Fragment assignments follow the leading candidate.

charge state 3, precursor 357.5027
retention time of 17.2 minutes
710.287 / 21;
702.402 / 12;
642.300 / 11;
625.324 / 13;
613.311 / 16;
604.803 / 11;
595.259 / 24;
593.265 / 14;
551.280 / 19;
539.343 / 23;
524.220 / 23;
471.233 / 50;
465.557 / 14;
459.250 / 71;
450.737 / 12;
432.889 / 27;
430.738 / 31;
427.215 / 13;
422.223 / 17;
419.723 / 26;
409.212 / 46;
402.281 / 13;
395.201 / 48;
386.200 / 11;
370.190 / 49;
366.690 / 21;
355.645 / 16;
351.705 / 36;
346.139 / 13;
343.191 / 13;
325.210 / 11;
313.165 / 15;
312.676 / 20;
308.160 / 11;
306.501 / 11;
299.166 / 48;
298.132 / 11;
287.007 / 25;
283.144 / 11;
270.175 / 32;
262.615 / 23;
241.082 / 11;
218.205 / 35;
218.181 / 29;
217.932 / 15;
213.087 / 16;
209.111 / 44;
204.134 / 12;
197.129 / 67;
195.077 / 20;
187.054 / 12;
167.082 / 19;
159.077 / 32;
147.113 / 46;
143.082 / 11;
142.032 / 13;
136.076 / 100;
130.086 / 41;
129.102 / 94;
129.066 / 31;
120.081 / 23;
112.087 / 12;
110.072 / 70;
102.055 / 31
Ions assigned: 147.113: y(1) +K | 204.134: y(2) +G | 312.676: y(5)^2 +RYT | 370.190: y(6)^2 +D | 419.723: y(7)^2 +V | 471.233: y(8)^2 +C | 129.102: y(1)-H2O | 130.086: y(1)-NH3 | 102.055: a(1) | 112.087: imm. R-NH3 | 136.076: imm. Y
Ranked matches:
* ECVDRYTGK: near certain, 99%
Modifications: none | Precursor mass error: +0.0 ppm | Bond coverage: 6 of 8 | Source protein: Serine/threonine-protein kinase DCLK2 (Dclk2, Q6PGN3) | Organism: Mus musculus

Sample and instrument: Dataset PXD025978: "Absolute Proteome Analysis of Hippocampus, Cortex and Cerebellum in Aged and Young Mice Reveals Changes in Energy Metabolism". Sample from Mus musculus. Sample details: strain: C57BL/10J; extract: SDS lysate, MED FASP LysC and trypsin digest. Digestion: trypsin. The fragmentation method was HCD, and the measurements were made on Q Exactive HF.